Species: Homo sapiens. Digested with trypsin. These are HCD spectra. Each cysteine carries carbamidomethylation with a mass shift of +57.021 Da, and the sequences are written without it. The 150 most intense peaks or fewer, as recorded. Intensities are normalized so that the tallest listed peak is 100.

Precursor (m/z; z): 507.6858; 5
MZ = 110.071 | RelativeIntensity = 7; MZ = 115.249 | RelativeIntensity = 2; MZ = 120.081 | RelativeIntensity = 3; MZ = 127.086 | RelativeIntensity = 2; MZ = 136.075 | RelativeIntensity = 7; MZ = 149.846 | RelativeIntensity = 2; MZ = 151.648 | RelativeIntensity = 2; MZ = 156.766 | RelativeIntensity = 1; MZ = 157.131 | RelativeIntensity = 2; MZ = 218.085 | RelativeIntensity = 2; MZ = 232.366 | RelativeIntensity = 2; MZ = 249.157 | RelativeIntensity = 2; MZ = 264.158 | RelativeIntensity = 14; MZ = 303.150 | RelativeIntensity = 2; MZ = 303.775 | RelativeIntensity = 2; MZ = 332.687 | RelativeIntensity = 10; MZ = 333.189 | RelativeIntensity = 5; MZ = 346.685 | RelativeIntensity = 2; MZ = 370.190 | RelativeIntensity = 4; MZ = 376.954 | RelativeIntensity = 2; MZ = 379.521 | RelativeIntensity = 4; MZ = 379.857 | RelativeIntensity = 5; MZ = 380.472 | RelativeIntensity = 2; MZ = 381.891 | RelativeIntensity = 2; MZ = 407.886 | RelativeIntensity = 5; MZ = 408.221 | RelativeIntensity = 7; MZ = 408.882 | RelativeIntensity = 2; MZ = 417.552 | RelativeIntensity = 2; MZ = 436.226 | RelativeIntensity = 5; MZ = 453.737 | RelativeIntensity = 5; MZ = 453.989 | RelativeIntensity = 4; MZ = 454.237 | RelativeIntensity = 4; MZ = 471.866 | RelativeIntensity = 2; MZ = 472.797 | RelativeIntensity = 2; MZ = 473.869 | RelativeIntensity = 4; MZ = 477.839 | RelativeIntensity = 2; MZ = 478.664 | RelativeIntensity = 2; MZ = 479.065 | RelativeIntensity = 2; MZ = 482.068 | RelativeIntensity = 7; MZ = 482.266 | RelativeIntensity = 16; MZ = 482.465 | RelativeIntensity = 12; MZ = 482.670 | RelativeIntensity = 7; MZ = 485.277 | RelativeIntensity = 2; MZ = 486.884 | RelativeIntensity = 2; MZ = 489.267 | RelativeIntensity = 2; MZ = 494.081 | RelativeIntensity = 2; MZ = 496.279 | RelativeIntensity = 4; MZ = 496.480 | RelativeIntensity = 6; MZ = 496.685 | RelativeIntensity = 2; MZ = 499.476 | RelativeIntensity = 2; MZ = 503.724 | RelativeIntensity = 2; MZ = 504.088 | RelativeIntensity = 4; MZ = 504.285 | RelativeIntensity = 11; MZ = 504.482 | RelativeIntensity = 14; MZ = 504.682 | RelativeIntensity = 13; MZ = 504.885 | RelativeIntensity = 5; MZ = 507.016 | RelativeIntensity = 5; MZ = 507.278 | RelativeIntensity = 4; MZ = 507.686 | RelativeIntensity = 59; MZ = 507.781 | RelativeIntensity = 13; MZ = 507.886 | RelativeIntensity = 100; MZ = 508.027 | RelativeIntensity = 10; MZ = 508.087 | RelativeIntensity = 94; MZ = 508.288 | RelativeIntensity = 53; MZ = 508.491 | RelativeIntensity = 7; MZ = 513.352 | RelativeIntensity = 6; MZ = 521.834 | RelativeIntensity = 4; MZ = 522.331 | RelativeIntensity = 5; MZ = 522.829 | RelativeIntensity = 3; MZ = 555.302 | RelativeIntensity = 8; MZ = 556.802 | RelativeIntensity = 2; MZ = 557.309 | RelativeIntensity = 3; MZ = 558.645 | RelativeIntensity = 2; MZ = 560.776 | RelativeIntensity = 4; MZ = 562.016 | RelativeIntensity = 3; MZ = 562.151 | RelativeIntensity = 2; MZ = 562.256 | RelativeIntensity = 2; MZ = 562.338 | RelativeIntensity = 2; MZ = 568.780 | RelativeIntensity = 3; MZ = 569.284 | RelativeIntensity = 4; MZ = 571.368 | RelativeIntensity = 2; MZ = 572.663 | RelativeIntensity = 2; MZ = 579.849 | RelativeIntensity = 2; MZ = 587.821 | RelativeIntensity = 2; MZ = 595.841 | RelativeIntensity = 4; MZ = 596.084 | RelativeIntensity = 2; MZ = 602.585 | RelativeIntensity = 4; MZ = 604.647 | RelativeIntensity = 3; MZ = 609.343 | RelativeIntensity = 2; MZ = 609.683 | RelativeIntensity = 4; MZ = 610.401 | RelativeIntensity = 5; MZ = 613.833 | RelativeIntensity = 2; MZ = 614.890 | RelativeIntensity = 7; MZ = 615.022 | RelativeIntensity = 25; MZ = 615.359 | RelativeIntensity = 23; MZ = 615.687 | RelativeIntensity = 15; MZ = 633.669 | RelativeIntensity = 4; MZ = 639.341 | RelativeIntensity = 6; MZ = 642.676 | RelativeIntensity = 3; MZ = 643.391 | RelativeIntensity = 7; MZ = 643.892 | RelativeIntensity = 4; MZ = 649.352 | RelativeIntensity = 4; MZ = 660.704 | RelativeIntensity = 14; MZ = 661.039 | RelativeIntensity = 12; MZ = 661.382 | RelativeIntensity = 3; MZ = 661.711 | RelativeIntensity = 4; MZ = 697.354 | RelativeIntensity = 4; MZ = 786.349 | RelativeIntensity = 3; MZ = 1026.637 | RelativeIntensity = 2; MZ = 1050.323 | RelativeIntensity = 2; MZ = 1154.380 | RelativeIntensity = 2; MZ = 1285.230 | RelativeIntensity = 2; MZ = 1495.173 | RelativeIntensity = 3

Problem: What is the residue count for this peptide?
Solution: Residues: 21.

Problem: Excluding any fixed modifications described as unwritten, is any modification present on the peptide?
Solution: No.

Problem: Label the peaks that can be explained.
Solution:
| m/z | ion |
|---|---|
| 513.352 | y4 |
| 610.401 | y5 |
| 521.834 | y8++ |
| 571.368 | y9++ |
| 614.890 | y10++ |
| 643.391 | y11++ |
| 615.022 | y15+++ |
| 660.704 | y16+++ |
| 555.302 | b5 |
| 346.685 | b6++ |
| 568.780 | b9++ |
| 379.521 | b9+++ |
| 436.226 | b11+++ |
| 697.354 | b12++ |
| 604.647 | b15+++ |
| 127.086 | a2 |
| 504.088 | precursor-H2O^5 |
| 504.285 | precursor-NH3^5 |
| 507.686 | precursor^5 |
| 110.071 | H immonium |
| 120.081 | F immonium |
| 136.075 | Y immonium |
| 379.857 | b9+++ isotope |
| 504.482 | precursor-NH3^5 isotope |
| 504.682 | precursor-NH3^5 2nd isotope |
| 504.885 | precursor-NH3^5 3rd isotope |
| 507.886 | precursor^5 isotope |
| 508.087 | precursor^5 2nd isotope |
| 508.288 | precursor^5 3rd isotope |
| 569.284 | b9++ isotope |
| 615.359 | y15+++ isotope |
| 643.892 | y11++ isotope |
| 661.039 | y16+++ isotope |

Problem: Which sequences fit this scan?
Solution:
1. GPRPFHCRQIGSVYRLPPLRK	very high

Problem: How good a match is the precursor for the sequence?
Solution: By calculation the m/z is 507.6866, which means an error of -1.5 ppm.